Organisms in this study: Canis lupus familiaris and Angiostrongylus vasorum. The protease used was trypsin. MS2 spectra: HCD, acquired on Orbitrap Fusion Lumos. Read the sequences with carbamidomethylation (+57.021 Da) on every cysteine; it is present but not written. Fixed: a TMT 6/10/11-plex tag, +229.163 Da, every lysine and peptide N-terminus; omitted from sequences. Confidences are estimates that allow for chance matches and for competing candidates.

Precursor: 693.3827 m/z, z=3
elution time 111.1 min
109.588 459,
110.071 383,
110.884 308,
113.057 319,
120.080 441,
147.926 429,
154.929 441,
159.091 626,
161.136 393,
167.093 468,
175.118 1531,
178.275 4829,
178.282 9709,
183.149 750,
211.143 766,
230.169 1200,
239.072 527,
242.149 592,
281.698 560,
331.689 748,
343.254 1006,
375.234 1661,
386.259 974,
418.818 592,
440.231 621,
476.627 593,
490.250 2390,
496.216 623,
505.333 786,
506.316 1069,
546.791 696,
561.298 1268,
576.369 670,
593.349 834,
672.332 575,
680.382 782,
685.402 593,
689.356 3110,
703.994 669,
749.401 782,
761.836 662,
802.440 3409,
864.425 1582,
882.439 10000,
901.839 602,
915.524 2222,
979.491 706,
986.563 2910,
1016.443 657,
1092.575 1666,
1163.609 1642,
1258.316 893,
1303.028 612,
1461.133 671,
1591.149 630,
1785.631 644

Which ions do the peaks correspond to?
ion	m/z
y1	175.118
y3	375.234
y5	561.298
y6	689.356
y7	802.440
y8	915.524
y9	986.563
b1	343.254
b2	506.316
b3	593.349
b4	680.382
b6	882.439
b7	979.491
b8	1092.575
b9	1163.609
y6-17	672.332
b5-18	749.401
b6-18	864.425
int. PL-28	183.149
int. PL	211.143
int. LQ	242.149
cleaved tag	230.169

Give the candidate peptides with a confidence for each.
LYSSSDPLALLQADTVR (confident, 99%)